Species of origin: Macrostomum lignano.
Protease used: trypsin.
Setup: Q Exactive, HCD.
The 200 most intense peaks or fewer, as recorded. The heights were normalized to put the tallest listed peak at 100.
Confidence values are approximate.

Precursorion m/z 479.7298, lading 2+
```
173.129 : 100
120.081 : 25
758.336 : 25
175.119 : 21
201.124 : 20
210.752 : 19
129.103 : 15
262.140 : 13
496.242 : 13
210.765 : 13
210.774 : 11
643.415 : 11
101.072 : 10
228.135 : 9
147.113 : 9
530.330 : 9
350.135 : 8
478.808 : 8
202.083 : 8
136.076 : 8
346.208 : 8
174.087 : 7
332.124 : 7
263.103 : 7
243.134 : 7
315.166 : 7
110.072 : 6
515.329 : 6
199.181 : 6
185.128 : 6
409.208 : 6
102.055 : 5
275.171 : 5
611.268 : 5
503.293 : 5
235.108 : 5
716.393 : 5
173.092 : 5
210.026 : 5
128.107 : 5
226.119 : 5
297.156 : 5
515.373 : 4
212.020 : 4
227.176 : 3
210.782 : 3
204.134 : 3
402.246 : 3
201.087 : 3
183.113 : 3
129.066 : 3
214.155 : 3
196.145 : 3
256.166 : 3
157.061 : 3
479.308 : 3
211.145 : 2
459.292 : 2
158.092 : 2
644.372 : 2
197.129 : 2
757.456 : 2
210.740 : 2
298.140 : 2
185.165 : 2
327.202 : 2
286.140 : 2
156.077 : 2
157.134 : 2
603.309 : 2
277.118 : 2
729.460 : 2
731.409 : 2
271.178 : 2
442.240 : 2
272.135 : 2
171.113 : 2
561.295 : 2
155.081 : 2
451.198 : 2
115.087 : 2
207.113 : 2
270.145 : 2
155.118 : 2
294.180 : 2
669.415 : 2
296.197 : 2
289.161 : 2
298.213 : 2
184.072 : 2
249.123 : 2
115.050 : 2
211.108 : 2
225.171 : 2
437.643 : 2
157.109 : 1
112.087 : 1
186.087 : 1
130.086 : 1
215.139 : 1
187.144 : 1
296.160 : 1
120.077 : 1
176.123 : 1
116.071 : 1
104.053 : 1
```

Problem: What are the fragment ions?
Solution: 147.11 (y1 +K) | 262.14 (y2 +D) | 409.21 (y3 +F) | 496.24 (y4 +S) | 611.27 (y5 +D) | 758.34 (y6 +F) | 201.12 (b2 +TV) | 129.10 (y1-H2O) | 130.09 (y1-NH3) | 183.11 (b2-H2O) | 173.13 (a2) | 332.12 (int(FDS-H2O)) | 350.14 (int(FDS)) | 120.08 (immonium F)

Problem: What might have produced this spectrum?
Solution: TVFDSFDK, probability 0.99
Probably mixed in: NSIIALAAGK (2+), giving 202.08 (b2) | 204.13 (y2) | 275.17 (y3) | 315.17 (b3) | 346.21 (y4) | 459.29 (y5) | 530.33 (y6) | 643.42 (y7)